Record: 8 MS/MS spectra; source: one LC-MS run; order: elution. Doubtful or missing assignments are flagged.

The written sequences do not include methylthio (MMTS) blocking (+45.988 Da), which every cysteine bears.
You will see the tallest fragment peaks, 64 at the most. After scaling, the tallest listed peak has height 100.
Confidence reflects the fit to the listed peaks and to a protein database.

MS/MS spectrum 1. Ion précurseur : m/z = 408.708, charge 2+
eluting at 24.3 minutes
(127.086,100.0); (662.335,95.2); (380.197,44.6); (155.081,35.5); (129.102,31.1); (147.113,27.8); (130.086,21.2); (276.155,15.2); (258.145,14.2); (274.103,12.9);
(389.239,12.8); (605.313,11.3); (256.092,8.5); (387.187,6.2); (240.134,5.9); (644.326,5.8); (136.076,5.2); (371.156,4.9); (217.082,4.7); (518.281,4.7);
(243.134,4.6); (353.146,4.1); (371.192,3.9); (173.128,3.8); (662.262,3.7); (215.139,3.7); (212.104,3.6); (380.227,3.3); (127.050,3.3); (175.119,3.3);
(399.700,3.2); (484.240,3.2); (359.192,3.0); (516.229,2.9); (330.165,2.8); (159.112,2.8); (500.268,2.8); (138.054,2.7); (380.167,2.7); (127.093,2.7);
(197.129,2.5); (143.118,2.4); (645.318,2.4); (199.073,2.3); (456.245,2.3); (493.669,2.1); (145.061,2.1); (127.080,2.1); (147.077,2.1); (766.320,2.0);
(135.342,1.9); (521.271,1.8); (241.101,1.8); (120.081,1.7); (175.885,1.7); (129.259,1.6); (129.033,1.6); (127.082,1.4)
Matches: none found

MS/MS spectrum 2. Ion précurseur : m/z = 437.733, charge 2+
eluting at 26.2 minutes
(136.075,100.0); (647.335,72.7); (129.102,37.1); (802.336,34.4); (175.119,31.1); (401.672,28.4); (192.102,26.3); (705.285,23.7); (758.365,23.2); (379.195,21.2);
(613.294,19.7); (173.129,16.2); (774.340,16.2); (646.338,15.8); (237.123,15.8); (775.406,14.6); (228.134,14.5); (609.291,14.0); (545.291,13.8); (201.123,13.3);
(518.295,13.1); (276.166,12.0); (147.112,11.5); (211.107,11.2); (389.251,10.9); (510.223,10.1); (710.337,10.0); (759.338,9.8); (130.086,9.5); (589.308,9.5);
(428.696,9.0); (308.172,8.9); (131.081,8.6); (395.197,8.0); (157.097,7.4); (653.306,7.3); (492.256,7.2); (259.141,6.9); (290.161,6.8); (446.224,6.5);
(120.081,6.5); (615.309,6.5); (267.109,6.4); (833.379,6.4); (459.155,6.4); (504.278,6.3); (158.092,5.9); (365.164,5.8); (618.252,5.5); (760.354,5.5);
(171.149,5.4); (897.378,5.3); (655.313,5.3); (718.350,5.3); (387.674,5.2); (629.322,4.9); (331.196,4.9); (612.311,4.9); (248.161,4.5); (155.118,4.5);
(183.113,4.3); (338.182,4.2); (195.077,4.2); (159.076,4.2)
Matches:
* VQEEITR | near certain
Peaks accounted for: y1-NH3 at 158.092, y1 at 175.119, b2-NH3 at 211.107, b2 at 228.134, y2-NH3 at 259.141, y2 at 276.166, y6-H2O++ at 379.195, y3 at 389.251, y4 at 518.295, y5-H2O at 629.322, y5 at 647.335, y6-NH3 at 758.365

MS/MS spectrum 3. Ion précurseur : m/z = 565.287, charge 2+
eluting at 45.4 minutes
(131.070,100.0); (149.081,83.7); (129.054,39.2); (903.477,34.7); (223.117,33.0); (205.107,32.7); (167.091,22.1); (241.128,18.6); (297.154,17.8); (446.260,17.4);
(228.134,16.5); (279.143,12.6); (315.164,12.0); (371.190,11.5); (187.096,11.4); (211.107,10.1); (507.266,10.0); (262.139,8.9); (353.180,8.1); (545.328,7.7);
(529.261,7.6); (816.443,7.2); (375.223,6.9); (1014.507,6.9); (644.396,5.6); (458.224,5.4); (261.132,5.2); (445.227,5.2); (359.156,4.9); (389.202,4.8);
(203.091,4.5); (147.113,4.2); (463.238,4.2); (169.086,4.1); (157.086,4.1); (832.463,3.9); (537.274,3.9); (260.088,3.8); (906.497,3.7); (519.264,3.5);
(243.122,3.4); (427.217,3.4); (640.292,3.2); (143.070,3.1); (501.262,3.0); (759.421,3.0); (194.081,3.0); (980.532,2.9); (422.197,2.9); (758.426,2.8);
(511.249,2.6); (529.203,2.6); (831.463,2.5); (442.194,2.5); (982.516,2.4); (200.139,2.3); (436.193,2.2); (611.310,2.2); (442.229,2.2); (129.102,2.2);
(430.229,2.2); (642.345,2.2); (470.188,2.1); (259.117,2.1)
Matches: unknown
A peptide near this m/z would explain some peaks: VQSGDVVAIDK, charge 2, m/z 565.81; its peaks: y1 at 147.113, b2 at 228.134, y2 at 262.139, b3 at 315.164, y3 at 375.223, y4 at 446.260, y5 at 545.328, y6 at 644.396, y7 at 759.421, y8 at 816.443, y9 at 903.477

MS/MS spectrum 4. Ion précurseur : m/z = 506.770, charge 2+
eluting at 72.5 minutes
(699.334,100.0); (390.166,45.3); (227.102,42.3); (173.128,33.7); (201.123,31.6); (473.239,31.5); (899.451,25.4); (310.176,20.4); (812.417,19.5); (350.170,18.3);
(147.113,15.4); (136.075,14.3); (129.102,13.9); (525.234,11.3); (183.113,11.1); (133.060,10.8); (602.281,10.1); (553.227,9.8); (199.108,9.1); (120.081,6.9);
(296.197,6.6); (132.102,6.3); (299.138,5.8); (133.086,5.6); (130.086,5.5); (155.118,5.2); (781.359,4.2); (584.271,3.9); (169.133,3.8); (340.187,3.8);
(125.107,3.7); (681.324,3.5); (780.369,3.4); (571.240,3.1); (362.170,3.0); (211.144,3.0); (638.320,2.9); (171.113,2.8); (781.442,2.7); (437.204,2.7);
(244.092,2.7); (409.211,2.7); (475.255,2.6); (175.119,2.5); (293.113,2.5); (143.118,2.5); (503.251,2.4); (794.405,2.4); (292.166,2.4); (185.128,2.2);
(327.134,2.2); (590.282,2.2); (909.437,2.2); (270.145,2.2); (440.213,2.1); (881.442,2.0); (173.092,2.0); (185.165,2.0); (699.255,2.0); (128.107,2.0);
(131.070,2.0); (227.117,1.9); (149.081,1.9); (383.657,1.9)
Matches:
* LSLPEYYK | near certain
Peaks accounted for: y1-H2O at 129.102, y1-NH3 at 130.086, imm Y at 136.075, y1 at 147.113, a2 at 173.128, b2-H2O at 183.113, int PE-CO at 199.108, b2 at 201.123, int LP at 211.144, int PE at 227.102, y2-H2O at 292.166, int EY at 293.113, b3-H2O at 296.197, int YY-CO at 299.138, y2 at 310.176, int YY at 327.134, int LPE at 340.187, y5++ at 350.170, int PEY at 390.166, y3 at 473.239, int LPEY at 503.251, int PEYY at 553.227, y4-H2O at 584.271, y4 at 602.281, y5-H2O at 681.324, y5 at 699.334, y6-H2O at 794.405, y6 at 812.417, y7-H2O at 881.442, y7 at 899.451

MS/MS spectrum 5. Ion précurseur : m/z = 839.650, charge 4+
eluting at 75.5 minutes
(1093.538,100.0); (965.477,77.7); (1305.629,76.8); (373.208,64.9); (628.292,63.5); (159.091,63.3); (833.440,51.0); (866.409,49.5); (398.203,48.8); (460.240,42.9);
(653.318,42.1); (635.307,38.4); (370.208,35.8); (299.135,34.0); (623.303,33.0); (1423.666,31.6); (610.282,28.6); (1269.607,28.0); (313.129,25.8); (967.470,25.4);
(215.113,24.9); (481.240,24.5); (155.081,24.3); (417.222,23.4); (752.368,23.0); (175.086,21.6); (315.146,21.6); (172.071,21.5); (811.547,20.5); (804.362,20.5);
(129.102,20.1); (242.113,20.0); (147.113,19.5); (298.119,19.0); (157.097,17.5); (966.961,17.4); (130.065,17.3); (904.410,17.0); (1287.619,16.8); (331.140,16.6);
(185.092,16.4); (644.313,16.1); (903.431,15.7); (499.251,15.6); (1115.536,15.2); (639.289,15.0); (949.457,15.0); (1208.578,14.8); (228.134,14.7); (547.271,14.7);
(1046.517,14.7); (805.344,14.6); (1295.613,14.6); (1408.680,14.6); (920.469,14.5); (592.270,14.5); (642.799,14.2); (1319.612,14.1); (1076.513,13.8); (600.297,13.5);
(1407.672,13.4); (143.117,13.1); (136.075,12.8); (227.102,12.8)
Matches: not identified

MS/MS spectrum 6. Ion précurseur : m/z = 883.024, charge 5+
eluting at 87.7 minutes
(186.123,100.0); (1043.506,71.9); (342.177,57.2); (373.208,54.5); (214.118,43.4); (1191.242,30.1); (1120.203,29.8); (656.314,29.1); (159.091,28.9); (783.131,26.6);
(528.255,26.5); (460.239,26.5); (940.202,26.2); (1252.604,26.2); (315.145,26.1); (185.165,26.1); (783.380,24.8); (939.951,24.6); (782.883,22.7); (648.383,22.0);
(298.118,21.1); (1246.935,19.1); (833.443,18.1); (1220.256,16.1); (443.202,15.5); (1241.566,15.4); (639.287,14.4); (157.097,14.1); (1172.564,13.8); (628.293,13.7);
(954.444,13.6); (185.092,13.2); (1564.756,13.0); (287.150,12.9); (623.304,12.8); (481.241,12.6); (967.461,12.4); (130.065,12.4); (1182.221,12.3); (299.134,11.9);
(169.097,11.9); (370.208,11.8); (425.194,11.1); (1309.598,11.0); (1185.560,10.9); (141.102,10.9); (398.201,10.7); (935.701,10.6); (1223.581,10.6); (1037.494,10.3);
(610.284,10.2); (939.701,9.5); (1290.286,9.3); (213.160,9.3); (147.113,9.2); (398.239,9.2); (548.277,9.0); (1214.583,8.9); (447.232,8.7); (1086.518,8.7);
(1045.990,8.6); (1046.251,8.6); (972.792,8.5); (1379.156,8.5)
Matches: not identified

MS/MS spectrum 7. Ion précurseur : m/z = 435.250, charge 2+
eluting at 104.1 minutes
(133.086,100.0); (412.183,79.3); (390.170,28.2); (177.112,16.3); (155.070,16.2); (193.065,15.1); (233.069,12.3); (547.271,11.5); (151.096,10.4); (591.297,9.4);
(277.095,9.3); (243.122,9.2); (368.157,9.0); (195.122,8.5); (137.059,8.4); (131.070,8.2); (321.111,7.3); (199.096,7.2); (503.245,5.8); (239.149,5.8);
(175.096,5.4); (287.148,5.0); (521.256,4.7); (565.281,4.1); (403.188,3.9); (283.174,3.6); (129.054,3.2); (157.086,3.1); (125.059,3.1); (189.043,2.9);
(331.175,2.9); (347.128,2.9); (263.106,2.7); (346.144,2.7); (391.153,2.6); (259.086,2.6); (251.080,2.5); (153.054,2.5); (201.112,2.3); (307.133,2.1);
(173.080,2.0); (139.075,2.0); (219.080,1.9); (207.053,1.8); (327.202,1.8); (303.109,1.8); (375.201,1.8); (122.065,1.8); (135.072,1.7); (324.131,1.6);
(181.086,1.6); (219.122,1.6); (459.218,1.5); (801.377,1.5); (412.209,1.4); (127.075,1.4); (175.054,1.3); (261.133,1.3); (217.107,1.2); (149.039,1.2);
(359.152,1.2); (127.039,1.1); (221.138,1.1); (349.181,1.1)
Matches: none found

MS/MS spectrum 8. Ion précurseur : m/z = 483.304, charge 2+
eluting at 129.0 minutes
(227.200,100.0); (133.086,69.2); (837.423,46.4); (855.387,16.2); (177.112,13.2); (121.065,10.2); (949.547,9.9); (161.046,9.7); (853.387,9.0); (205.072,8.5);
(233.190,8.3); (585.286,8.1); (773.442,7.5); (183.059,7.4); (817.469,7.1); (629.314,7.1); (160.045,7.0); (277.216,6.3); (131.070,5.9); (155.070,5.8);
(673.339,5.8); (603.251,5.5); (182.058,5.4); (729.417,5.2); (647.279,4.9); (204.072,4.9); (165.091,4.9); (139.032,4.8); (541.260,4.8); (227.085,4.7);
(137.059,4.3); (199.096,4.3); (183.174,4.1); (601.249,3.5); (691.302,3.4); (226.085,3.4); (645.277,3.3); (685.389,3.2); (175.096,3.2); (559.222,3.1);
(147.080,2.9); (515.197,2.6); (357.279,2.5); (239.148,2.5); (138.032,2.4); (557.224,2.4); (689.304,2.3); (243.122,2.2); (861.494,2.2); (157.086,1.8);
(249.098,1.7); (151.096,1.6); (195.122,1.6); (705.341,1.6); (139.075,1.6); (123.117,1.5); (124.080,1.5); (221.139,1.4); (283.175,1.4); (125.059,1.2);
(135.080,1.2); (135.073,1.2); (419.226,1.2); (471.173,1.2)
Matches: unknown

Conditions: Sample organism: Marchantia polymorpha. The protease used was trypsin. Note that the data were acquired on Orbitrap Exploris 480 with HCD fragmentation.